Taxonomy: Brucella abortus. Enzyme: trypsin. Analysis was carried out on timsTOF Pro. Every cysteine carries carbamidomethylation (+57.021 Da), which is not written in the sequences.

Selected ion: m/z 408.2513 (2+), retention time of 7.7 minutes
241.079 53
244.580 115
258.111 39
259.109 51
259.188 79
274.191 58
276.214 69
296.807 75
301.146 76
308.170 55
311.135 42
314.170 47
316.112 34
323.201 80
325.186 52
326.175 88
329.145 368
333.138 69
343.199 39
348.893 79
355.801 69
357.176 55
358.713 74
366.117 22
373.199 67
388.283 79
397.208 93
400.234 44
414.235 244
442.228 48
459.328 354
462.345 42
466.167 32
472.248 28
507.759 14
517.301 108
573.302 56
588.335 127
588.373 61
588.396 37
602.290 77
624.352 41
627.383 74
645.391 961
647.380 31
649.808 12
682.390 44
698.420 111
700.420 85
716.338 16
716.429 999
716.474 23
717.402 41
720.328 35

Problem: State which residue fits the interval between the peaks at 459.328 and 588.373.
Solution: For a gap of 129.045, the match is glutamate (E), with residue mass 129.043.

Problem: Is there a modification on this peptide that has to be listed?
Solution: No.

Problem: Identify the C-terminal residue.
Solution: Lysine (K).

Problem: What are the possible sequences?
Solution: VAGEALKK (probable)

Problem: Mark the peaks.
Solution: 314.170 = internal EAL; 323.201 = y6 2+; 329.145 = internal AGEA; 357.176 = b4; 459.328 = y4; 588.373 = y5; 627.383 = y6-H2O; 645.391 = y6; 698.420 = y7-H2O; 716.429 = y7

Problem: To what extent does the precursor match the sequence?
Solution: Against the calculated m/z of 408.2529, the error is -3.9 ppm.